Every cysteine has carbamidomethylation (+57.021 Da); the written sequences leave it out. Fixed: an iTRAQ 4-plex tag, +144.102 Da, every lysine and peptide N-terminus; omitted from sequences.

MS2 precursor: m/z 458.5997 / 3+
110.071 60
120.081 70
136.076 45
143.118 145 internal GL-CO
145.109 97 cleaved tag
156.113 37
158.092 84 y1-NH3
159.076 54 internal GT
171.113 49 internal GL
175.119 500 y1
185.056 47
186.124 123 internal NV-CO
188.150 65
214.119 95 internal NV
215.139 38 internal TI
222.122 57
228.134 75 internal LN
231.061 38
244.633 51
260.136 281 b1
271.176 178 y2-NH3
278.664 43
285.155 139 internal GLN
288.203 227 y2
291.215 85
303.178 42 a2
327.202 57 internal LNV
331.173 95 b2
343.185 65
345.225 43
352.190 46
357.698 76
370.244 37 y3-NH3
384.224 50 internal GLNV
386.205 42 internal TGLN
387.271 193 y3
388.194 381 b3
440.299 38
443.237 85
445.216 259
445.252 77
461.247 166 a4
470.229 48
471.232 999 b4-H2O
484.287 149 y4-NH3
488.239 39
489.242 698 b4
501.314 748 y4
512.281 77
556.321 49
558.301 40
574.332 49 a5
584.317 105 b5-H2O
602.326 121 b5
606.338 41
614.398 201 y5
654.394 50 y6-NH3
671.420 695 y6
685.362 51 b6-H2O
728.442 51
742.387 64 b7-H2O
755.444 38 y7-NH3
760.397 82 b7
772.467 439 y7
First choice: DAGTITGLNVLR [99%]
Modified residues: only the fixed ones
Monoisotopic mass: 1372.7796 Da
Precursor error: -1.7 ppm
Backbone bonds with an ion: 11 of 11
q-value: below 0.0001
Measured neutral mass: 1372.777 Da
Residues the ladder does not order: none

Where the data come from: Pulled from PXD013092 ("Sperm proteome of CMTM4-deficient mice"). Sample source (organism): Mus musculus. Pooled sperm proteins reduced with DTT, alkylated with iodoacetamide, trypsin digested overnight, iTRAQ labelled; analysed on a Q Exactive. Experimental condition: material: sperm; itraq mix: Cmtm4 knockout and wild type. The peptides come from proteins digested with trypsin. Acquisition instrument: Q Exactive.